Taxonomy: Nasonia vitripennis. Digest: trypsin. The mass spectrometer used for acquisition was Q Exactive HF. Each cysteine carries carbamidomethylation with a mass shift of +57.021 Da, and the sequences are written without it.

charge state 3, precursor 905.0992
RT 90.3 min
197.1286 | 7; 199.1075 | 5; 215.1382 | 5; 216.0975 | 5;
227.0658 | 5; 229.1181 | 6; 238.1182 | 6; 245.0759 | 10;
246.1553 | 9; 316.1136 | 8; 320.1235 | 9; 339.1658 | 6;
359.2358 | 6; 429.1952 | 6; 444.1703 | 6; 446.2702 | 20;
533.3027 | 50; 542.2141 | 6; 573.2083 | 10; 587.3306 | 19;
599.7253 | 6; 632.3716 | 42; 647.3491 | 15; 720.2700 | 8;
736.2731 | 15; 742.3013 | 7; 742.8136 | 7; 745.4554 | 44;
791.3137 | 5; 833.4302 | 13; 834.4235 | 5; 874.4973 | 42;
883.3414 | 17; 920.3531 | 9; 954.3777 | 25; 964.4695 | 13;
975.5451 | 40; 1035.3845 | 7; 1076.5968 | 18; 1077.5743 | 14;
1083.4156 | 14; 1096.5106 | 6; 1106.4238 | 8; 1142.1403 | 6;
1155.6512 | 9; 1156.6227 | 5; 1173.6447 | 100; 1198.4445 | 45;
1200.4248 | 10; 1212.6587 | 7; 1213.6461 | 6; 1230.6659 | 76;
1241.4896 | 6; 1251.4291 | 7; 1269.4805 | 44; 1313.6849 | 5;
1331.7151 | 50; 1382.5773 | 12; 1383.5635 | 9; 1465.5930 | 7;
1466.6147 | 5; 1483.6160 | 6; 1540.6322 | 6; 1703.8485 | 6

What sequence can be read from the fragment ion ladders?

The 3+ precursor ion, m/z 905.0992, has neutral mass 2712.276 Da.

y ladder, read from the C-terminal end, beginning with water plus a proton (19.018):
y2 246.1553: +227.1375 = possibly A + R, or L/I + N, or Q + V (order not shown)
y3 359.2358: +113.0805 = L/I
y4 446.2702: +87.0344 = S
y5 533.3027: +87.0325 = S
y6 632.3716: +99.0689 = V
y7 745.4554: +113.0838 = L/I
y8 874.4973: +129.0419 = E
y9 975.5451: +101.0478 = T
y10 1076.5968: +101.0517 = T
y11 1173.6447: +97.0479 = P
y12 1230.6659: +57.0212 = G
y13 1331.7151: +101.0492 = T
Last y ion to whole peptide (MH+): 1381.57 = residues left unassigned

b ladder as read from the N-terminus, with a proton (1.007) as the base:
b ion 736.2731: +735.2658 = residues left unassigned
b ion 883.3414: +147.0683 = F
b ion 954.3777: +71.0363 = A
b ion 1083.4156: +129.0379 = E
b ion 1198.4445: +115.0289 = D
b ion 1269.4805: +71.0360 = A
b ion 1382.5773: +113.0968 = L/I
b ion 1483.6160: +101.0387 = T
b ion 1540.6322: +57.0162 = G

Putting the steps together: (735.2658 Da)FAEDALTGPTTELVSSL(227.1375 Da). This is not a full sequence. I and L are not distinguished.

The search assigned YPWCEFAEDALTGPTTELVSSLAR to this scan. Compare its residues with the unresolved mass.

735.2658 = YPWC[Carbamidomethyl]E (calculated 735.269)
227.1375 = AR (calculated 227.138)
Peptide mass: 2712.274 Da (calculated).

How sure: near certain, 98%
Annotated peaks: 1173.6447: y11, 1230.6659: y12, 1331.7151: y13, 533.3027: y5, 1198.4445: b9, 745.4554: y7, 1269.4805: b10, 874.4973: y8, 632.3716: y6, 975.5451: y9, 954.3777: b7, 446.2702: y4, 587.3306: y11^2, 1076.5968: y10, 883.3414: b6, 736.2731: b5, 1083.4156: b8, 1382.5773: b11, 245.0759: internal-ED, 573.2083: internal-PWCE, 246.1553: y2, 316.1136: internal-AED, 1212.6587: y12-H2O, 197.1286: internal-LT-H2O, 1465.5930: b12-H2O, 444.1703: internal-PWC, 359.2358: y3, 1213.6461: y12-NH3, 1241.4896: a10, 1540.6322: b13, 1483.6160: b12, 429.1952: b3-H2O, 1156.6227: y11-NH3, 791.3137: internal-PWCEFA, 199.1075: internal-PT, 215.1382: internal-LT, 227.0658: internal-ED-H2O